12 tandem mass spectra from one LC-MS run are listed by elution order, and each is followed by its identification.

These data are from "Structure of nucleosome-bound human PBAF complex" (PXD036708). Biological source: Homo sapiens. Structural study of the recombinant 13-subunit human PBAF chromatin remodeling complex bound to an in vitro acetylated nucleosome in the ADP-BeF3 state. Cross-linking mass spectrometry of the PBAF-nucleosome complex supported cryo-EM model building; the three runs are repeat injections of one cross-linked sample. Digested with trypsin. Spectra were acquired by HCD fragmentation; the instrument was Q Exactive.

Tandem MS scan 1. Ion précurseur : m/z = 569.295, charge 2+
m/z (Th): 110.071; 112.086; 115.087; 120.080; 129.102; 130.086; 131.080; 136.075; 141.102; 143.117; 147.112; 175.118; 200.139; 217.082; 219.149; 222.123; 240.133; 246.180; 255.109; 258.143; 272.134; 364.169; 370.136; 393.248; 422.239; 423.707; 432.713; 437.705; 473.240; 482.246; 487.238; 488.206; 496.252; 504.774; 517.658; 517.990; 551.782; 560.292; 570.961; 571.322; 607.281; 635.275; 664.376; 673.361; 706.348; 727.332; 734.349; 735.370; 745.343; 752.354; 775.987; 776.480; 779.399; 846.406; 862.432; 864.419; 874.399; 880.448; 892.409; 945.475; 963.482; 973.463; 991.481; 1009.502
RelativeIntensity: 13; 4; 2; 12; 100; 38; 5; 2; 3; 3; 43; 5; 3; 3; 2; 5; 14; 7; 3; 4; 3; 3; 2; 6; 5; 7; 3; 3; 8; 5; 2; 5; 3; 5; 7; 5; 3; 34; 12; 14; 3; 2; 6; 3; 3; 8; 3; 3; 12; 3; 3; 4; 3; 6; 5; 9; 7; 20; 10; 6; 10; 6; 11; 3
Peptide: EKTDRDFVK [0.99]
Molecular formula: C49H80N14O17
Cleavages seen: 7 of 8
Order not shown by the fragments: R5-D6
Peak identities: 112.086: immonium R-NH3; 120.080: immonium F; 129.102: y1-H2O; 130.086: y1-NH3; 147.112: y1; 217.082: int. TD; 240.133: b2-H2O; 246.180: y2; 258.143: b2; 272.134: int. DR; 364.169: b6-H2O++; 393.248: y3; 437.705: b7-H2O++; 487.238: b8-H2O++; 488.206: int. TDRD; 504.774: y8++; 560.292: precursor-H2O++; 664.376: y5; 727.332: b6-H2O; 745.343: b6; 779.399: y6; 862.432: y7-H2O; 864.419: a7; 874.399: b7-H2O; 880.448: y7; 892.409: b7; 963.482: a8; 973.463: b8-H2O; 991.481: b8

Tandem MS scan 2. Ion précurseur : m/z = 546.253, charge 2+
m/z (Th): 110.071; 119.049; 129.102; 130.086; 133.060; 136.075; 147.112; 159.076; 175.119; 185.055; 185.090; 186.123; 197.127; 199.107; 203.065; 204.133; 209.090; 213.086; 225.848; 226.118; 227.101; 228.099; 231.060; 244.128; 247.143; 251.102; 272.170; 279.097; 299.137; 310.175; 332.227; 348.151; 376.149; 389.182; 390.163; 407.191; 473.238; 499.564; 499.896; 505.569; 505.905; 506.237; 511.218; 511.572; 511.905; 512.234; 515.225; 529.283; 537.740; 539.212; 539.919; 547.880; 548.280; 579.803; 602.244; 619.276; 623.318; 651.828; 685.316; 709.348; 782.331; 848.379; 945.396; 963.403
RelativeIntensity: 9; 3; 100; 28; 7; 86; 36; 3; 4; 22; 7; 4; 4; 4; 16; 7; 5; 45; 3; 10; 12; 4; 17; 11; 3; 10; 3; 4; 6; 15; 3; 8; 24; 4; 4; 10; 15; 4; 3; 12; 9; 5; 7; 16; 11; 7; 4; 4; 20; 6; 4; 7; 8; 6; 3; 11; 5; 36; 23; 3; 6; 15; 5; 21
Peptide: KDYPDYYK [0.99]
Molecular formula: C52H70N10O16
Cleavages seen: 6 of 7
Order not shown by the fragments: P4-D5
Peak identities: 129.102: y1-H2O; 130.086: y1-NH3; 136.075: immonium Y; 147.112: y1; 185.090: int. PD-CO; 213.086: int. PD; 226.118: b2-H2O; 227.101: b2-NH3; 244.128: b2; 251.102: int. DY-CO; 279.097: int. DY; 310.175: y2; 376.149: int. DYP; 389.182: b3-H2O; 390.163: b3-NH3; 407.191: b3; 473.238: y3; 537.740: precursor-NH3++; 539.212: int. YPDY; 602.244: b5-NH3; 619.276: b5; 685.316: y5; 782.331: b6; 848.379: y6; 945.396: b7; 963.403: y7

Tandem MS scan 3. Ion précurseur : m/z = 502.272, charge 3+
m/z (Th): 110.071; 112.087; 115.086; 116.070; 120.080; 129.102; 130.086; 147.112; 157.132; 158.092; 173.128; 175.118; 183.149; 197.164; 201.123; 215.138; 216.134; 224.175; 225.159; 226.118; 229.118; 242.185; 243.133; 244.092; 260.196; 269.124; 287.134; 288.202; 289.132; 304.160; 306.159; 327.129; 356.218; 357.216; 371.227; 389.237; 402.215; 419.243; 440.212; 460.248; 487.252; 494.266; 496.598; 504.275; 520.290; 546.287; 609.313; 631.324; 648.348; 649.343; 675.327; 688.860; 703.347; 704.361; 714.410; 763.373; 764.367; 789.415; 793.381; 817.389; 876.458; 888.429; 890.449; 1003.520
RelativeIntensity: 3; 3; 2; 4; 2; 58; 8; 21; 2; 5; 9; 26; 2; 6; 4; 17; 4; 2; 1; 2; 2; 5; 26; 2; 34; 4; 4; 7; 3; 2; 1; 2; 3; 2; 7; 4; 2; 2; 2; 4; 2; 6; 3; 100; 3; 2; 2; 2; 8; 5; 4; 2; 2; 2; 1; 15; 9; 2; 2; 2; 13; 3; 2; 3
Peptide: KSASKPIGFEGDLR [0.90]
Molecular formula: C66H109N19O21
Cleavages seen: 7 of 13
Order not shown by the fragments: A3-K5, P6-I7, G8-E10, G11-D12
Peak identities: 112.087: immonium R-NH3; 120.080: immonium F; 158.092: y1-NH3; 175.118: y1; 216.134: b2; 288.202: y2; 460.248: y4; 496.598: precursor-NH3+++; 609.313: b12++; 688.860: y13++; 793.381: y7; 1003.520: y9

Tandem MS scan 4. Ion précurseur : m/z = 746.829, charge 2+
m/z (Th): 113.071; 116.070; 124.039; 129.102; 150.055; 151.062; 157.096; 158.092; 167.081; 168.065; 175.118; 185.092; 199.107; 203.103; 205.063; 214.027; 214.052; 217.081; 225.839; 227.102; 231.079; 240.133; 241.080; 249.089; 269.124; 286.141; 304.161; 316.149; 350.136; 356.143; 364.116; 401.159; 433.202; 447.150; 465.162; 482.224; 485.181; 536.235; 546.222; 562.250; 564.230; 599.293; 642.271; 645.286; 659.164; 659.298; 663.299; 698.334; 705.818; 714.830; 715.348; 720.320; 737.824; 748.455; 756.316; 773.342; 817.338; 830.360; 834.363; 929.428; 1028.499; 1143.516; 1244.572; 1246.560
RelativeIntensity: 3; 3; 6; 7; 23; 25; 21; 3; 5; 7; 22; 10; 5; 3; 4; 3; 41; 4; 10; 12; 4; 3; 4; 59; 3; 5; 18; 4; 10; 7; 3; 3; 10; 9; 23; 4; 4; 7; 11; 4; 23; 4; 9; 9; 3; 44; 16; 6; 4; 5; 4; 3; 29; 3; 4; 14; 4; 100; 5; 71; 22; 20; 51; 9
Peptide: TM[+15.9949]TDVVGNPEEER [0.99]
Molecular formula: C59H97N17O26S
Cleavages seen: 11 of 12
Order not shown by the fragments: T1-M2
Peak identities: 129.102: int. VG-CO; 157.096: int. VG; 158.092: y1-NH3; 175.118: y1; 185.092: b2-CH4SO; 199.107: int. PE-CO; 217.081: int. TD; 227.102: int. PE; 231.079: b2-H2O; 249.089: b2; 269.124: int. GNP; 304.161: y2; 316.149: int. TDV; 350.136: b3; 356.143: int. PEE; 364.116: int. M[+15.9949]TD; 433.202: y3; 447.150: b4-H2O; 465.162: b4; 536.235: a5; 546.222: b5-H2O; 562.250: y4; 564.230: b5; 642.271: y5-NH3; 645.286: b6-H2O; 659.298: y5; 663.299: b6; 714.830: precursor-CH4SO++; 720.320: b7; 737.824: precursor-H2O++; 756.316: y6-NH3; 773.342: y6; 817.338: b8-NH3; 830.360: y7; 834.363: b8; 929.428: y8; 1028.499: y9; 1143.516: y10; 1244.572: y11

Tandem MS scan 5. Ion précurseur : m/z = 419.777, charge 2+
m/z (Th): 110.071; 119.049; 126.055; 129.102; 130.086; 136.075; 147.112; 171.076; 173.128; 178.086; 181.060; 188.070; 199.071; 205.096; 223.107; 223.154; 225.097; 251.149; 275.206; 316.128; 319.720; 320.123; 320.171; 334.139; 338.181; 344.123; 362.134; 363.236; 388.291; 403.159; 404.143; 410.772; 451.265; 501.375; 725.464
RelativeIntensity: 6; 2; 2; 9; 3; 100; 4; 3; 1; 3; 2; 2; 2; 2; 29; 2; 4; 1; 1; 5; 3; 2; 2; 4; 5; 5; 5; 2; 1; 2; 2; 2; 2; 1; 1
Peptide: SLHLLKK [0.85]; else something unlisted [0.15]
Molecular formula: C39H71N11O9
Cleavages seen: 5 of 6
Order not shown by the fragments: S1-L2
Peak identities: 110.071: immonium H; 129.102: y1-H2O; 130.086: y1-NH3; 147.112: y1; 173.128: a2; 275.206: y2; 319.720: y5++; 320.171: b3-H2O; 338.181: b3; 388.291: y3; 410.772: precursor-H2O++; 451.265: b4; 501.375: y4

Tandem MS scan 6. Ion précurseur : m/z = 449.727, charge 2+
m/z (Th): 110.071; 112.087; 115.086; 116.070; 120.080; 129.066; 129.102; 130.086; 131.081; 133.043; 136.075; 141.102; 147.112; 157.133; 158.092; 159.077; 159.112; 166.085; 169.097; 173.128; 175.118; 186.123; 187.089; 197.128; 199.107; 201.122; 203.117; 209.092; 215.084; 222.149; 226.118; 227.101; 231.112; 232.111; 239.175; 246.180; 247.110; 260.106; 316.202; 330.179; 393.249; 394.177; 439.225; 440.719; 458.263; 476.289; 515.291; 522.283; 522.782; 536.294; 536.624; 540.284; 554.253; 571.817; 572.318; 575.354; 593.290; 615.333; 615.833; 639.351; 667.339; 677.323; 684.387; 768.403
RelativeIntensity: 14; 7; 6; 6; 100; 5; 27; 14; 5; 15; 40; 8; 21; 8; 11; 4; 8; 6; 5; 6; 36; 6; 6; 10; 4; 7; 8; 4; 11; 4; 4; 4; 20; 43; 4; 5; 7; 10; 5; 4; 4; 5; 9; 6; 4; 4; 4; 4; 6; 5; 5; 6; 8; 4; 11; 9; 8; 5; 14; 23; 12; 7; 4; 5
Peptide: C[+57.0215]VVM[+15.9949]FVK [0.99]
Molecular formula: C40H67N9O10S2
Cleavages seen: 5 of 6
Order not shown by the fragments: C1-V2
Peak identities: 120.080: immonium F; 129.102: y1-H2O; 130.086: y1-NH3; 133.043: a1; 147.112: y1; 232.111: a2; 246.180: y2; 260.106: b2; 393.249: y3; 394.177: int. VM[+15.9949]F; 440.719: precursor-H2O++; 476.289: y4-CH4SO; 540.284: y4; 575.354: y5-CH4SO; 639.351: y5

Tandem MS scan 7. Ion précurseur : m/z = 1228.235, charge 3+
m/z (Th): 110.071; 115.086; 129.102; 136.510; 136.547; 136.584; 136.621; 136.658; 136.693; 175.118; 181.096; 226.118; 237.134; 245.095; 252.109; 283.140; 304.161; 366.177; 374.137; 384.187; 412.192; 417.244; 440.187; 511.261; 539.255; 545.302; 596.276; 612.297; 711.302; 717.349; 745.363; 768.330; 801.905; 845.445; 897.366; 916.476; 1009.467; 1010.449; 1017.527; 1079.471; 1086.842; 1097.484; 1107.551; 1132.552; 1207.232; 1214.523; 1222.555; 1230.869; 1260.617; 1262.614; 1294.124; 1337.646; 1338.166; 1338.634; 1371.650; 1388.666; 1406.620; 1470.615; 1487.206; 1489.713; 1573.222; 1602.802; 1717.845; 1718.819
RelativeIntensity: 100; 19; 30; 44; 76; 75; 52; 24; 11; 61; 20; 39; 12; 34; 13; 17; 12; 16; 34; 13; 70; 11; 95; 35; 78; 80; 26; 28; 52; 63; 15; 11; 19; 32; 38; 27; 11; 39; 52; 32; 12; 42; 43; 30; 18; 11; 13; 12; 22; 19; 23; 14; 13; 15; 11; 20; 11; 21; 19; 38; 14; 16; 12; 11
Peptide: TSNHVGNGEISPM[+15.9949]EPQGTLDITQQDTAKGDQLER [0.99]
Molecular formula: C150H244N46O60S
Cleavages seen: 20 of 33
Order not shown by the fragments: T1-H4, G8-I10, P12-E14, P15-D20, G29-D30
Peak identities: 110.071: immonium H; 175.118: y1; 226.118: int. PQ; 237.134: int. HV; 245.095: int. PM[+15.9949]; 252.109: int. NH; 283.140: int. PQG; 304.161: y2; 374.137: int. PM[+15.9949]E; 384.187: int. PQGT; 412.192: a4; 417.244: y3; 440.187: b4; 511.261: a5; 539.255: b5; 545.302: y4; 596.276: b6; 612.297: int. PQGTLD; 717.349: y6; 745.363: y13++; 801.905: y14++; 845.445: y7; 916.476: y8; 1009.467: b10; 1017.527: y9; 1079.471: b11-NH3; 1107.551: y20++; 1132.552: y10; 1260.617: y11; 1294.124: y23++; 1371.650: y12-NH3; 1388.666: y12; 1487.206: y27++; 1489.713: y13; 1602.802: y14

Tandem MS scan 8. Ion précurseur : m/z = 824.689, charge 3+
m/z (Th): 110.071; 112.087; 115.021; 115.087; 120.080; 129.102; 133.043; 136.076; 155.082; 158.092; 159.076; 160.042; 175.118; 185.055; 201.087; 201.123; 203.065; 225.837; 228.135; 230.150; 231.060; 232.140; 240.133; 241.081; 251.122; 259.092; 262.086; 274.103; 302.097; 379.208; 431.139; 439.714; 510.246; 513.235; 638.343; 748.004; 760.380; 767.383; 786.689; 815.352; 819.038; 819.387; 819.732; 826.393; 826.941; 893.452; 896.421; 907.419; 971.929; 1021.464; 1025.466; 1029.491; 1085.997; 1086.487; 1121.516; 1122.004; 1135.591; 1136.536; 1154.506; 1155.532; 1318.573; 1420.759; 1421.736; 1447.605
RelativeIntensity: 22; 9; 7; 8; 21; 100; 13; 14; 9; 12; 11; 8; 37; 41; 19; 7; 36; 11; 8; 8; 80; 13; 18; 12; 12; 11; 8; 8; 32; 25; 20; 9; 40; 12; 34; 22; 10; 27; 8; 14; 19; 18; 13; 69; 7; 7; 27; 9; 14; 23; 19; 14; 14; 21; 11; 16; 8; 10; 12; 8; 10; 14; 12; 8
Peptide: DDAEVERLTC[+57.0215]EEEEEKMFGR [0.99]
Molecular formula: C100H158N28O41S2
Cleavages seen: 16 of 19
Order not shown by the fragments: L8-T9, C10-E11
Peak identities: 112.087: immonium R-NH3; 120.080: immonium F; 133.043: immonium C(cam); 158.092: y1-NH3; 175.118: y1; 201.087: int. AE; 203.065: a2; 231.060: b2; 232.140: y2; 241.081: int. EE-H2O; 259.092: int. EE; 262.086: int. TC[+57.0215]; 274.103: a3; 302.097: b3; 379.208: y3; 431.139: b4; 439.714: y7-H2O++; 510.246: y4; 513.235: y8++; 638.343: y5; 748.004: y18+++; 767.383: y6; 815.352: b7; 896.421: y7; 907.419: y14++; 971.929: y15++; 1021.464: y16++; 1025.466: y8; 1029.491: b9; 1085.997: y17++; 1121.516: y18++; 1154.506: y9; 1318.573: b11; 1447.605: b12

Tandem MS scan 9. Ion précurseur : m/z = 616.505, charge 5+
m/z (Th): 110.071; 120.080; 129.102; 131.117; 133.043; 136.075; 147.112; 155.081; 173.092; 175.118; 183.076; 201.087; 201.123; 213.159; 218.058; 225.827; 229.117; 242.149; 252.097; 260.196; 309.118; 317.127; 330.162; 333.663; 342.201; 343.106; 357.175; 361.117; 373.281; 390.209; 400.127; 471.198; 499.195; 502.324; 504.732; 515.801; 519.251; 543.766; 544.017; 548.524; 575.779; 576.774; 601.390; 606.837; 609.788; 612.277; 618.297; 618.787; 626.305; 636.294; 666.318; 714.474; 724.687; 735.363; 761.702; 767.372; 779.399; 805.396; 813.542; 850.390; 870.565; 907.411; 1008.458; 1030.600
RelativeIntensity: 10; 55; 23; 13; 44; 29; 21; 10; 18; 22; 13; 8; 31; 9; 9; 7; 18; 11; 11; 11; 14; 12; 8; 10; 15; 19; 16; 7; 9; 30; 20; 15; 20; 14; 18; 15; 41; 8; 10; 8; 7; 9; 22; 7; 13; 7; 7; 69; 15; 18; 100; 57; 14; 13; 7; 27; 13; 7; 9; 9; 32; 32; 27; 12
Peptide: LQDPHEREFVIC[+57.0215]DKYLQQIFESQR [0.90]
Molecular formula: C136H208N38O42S
Cleavages seen: 10 of 23
Order not shown by the fragments: L1-Q2, P4-F9, I11-Q17, S22-Q23
Peak identities: 110.071: immonium H; 120.080: immonium F; 133.043: immonium C(cam); 136.075: immonium Y; 175.118: y1; 242.149: b2; 333.663: y5++; 357.175: b3; 390.209: y3; 519.251: y4; 576.774: b9++; 626.305: b10++; 666.318: y5; 724.687: b17+++; 767.372: b18+++; 779.399: y6

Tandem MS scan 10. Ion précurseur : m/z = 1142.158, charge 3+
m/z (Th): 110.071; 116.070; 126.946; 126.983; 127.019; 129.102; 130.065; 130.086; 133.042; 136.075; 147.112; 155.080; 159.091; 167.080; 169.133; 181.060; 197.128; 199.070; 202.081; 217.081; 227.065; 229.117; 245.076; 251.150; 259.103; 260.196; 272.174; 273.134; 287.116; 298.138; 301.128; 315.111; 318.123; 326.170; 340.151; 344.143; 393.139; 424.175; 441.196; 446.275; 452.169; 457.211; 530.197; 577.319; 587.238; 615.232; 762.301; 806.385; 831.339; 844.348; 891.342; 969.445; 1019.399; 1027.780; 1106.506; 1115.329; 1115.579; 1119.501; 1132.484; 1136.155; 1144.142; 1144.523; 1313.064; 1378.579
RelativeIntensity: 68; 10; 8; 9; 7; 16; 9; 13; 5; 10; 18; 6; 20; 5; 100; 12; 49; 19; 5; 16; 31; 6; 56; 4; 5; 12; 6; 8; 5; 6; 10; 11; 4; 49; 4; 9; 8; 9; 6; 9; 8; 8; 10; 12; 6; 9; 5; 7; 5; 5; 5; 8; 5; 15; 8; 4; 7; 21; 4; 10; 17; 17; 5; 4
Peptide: EDVPVEMSNGEPGC[+57.0215]HYFEQLHYNDMWLK [0.90]
Molecular formula: C151H214N38O48S3
Cleavages seen: 13 of 27
Order not shown by the fragments: E1-D2, V5-E6, S8-E11, P12-L20, N23-D24
Peak identities: 110.071: immonium H; 129.102: y1-H2O; 130.086: y1-NH3; 133.042: immonium C(cam); 136.075: immonium Y; 147.112: y1; 159.091: immonium W; 217.081: a2; 227.065: b2-H2O; 245.076: b2; 259.103: int. SNG; 260.196: y2; 315.111: int. PGC[+57.0215]; 326.170: int. PVE; 344.143: b3; 393.139: int. YND; 441.196: b4; 446.275: y3; 452.169: int. PGC[+57.0215]H; 457.211: int. PVEM; 530.197: int. HYND; 577.319: y4; 615.232: int. PGC[+57.0215]HY; 762.301: int. PGC[+57.0215]HYF; 806.385: y6; 969.445: y7; 1027.780: y25+++; 1106.506: y8; 1119.501: y17++; 1136.155: precursor-H2O+++; 1313.064: y21++; 1378.579: y22++

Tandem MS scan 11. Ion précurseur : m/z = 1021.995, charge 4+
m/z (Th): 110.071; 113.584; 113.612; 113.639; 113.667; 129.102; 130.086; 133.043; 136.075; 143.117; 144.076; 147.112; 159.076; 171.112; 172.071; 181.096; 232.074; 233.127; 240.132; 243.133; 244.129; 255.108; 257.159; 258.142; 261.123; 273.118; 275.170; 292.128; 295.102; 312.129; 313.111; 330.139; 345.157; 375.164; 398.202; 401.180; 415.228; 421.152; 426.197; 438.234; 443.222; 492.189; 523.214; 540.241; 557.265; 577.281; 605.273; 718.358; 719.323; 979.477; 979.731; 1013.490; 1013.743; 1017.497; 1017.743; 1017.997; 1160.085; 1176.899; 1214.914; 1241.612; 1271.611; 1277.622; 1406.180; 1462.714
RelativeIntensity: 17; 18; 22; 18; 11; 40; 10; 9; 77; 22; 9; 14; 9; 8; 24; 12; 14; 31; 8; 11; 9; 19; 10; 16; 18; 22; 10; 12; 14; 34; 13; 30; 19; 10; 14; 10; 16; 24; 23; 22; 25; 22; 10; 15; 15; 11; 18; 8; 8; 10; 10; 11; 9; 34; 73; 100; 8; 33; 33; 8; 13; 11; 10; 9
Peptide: NGTGINPYC[+57.0215]ALIEEAYGLDKIEFLQSHENQEIYQK [0.90]
Molecular formula: C181H274N46O60S
Cleavages seen: 12 of 34
Order not shown by the fragments: N1-G2, P7-L11, E13-A15, G17-I32
Peak identities: 110.071: immonium H; 129.102: y1-H2O; 130.086: y1-NH3; 133.043: immonium C(cam); 136.075: immonium Y; 143.117: int. GI-CO; 144.076: a2; 147.112: y1; 159.076: int. GT; 171.112: int. GI; 172.071: b2; 232.074: int. C[+57.0215]A; 233.127: int. PY-CO; 243.133: int. IE; 244.129: int. DK; 255.108: b3-H2O; 257.159: y2-H2O; 258.142: y2-NH3; 261.123: int. PY; 273.118: b3; 275.170: y2; 292.128: int. YQ; 312.129: b4-H2O; 313.111: b4-NH3; 330.139: b4; 345.157: int. C[+57.0215]AL; 375.164: int. NPY; 415.228: a5; 421.152: int. PYC[+57.0215]; 426.197: b5-NH3; 438.234: y3; 443.222: b5; 492.189: int. PYC[+57.0215]A; 540.241: b6-NH3; 557.265: b6; 605.273: int. PYC[+57.0215]AL; 718.358: int. PYC[+57.0215]ALI; 1017.497: precursor-H2O++++; 1017.743: precursor-NH3++++; 1017.997: precursor-NH3++++ isotope; 1160.085: y19++; 1176.899: y29+++; 1214.914: y30+++; 1241.612: y20++; 1271.611: y32+++; 1406.180: y23++; 1462.714: y24++

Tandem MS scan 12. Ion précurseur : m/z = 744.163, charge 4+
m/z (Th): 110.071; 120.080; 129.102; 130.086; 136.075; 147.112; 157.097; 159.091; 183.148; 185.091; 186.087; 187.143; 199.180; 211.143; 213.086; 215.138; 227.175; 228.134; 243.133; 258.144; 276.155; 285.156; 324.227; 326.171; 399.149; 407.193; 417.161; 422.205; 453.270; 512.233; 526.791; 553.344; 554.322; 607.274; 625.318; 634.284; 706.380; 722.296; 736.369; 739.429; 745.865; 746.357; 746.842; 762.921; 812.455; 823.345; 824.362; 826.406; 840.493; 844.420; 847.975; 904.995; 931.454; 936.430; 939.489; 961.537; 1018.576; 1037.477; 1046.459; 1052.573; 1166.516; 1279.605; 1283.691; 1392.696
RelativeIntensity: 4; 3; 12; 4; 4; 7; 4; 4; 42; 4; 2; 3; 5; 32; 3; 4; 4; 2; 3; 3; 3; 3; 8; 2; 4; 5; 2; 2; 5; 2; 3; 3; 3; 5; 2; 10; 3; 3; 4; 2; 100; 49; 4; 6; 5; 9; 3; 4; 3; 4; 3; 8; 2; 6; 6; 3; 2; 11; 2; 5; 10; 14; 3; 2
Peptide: WKPADDLLLINAVLQTNDLTSVHLGVK [0.90]
Molecular formula: C135H221N35O40
Cleavages seen: 12 of 26
Order not shown by the fragments: W1-L7, T16-L19, T20-V22, H23-V26
Peak identities: 110.071: immonium H; 129.102: y1-H2O; 130.086: y1-NH3; 147.112: y1; 159.091: immonium W; 526.791: b9++; 553.344: y5; 706.380: y13++; 762.921: y14++; 812.455: y15++; 826.406: b7; 840.493: y8; 847.975: y16++; 904.995: y17++; 939.489: b8; 961.537: y18++; 1052.573: b9; 1283.691: y12